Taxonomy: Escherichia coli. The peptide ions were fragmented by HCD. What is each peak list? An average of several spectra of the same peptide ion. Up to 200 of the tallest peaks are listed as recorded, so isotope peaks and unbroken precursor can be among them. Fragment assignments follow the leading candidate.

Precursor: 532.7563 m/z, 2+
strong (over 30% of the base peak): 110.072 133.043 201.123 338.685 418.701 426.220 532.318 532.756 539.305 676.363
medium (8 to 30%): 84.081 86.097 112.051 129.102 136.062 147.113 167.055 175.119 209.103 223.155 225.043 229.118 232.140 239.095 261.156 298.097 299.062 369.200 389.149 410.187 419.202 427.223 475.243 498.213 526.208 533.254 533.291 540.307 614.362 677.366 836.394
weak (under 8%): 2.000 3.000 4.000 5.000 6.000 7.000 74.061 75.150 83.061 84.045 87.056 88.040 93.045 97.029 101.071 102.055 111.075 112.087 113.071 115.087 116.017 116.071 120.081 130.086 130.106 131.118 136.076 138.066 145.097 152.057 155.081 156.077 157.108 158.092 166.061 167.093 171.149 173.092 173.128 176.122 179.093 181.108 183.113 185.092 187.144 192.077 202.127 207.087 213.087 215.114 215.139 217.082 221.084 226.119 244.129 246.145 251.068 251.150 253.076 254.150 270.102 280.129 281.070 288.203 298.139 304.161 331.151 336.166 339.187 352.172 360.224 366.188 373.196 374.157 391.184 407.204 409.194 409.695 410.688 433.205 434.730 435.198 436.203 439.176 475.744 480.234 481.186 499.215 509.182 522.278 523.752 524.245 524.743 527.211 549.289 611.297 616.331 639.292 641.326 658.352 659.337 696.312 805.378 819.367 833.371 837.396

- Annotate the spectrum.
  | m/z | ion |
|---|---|
| 175.119 | y(1) +R |
| 232.140 | y(2) +G |
| 369.200 | y(3) +H |
| 426.220 | y(4) +G |
| 539.305 | y(5) +I |
| 676.363 | y(6) +H |
| 338.685 | y(6)++ |
| 836.394 | y(7) +C[+57.0215] |
| 418.701 | y(7)++ |
| 475.243 | y(8)++ +L |
| 229.118 | b(2) +DL |
| 389.149 | b(3) +C[+57.0215] |
| 526.208 | b(4) +H |
| 639.292 | b(5) +I |
| 696.312 | b(6) +G |
| 833.371 | b(7) +H |
| 157.108 | y(1)-H2O |
| 158.092 | y(1)-NH3 |
| 215.114 | y(2)-NH3 |
| 352.172 | y(3)-NH3 |
| 409.194 | y(4)-NH3 |
| 522.278 | y(5)-NH3 |
| 659.337 | y(6)-NH3 |
| 819.367 | y(7)-NH3 |
| 410.187 | y(7)-NH3++ |
| 88.040 | a(1) |
| 201.123 | a(2) |
| 498.213 | a(4) |
| 611.297 | a(5) |
| 805.378 | a(7) |
| 523.752 | prec-H2O++ |
| 524.245 | prec-NH3++ |
| 532.756 | prec++ |
| 223.155 | internal-HI-CO |
| 251.150 | internal-HI |
| 270.102 | internal-C[+57.0215]H-CO |
| 298.097 | internal-C[+57.0215]H |
| 86.097 | immonium L/I |
| 110.072 | immonium H |
| 112.087 | immonium R-NH3 |
| 133.043 | immonium C(cam) |
| 111.075 | immonium H 13C |
| 176.122 | y(1) 13C |
| 202.127 | a(2) 13C |
| 339.187 | y(6)++ 13C |
| 410.688 | y(7)-NH3++ 13C |
| 419.202 | y(7)++ 13C |
| 427.223 | y(4) 13C |
| 475.744 | y(8)++ 13C |
| 499.215 | a(4) 13C |
| 524.743 | prec-NH3++ 13C |
| 527.211 | b(4) 13C |
| 533.254 | prec++ 13C |
| 540.307 | y(5) 13C |
| 677.366 | y(6) 13C |
| 837.396 | y(7) 13C |

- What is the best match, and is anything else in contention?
  DLC[+57.0215]HIGHGR, probability 99%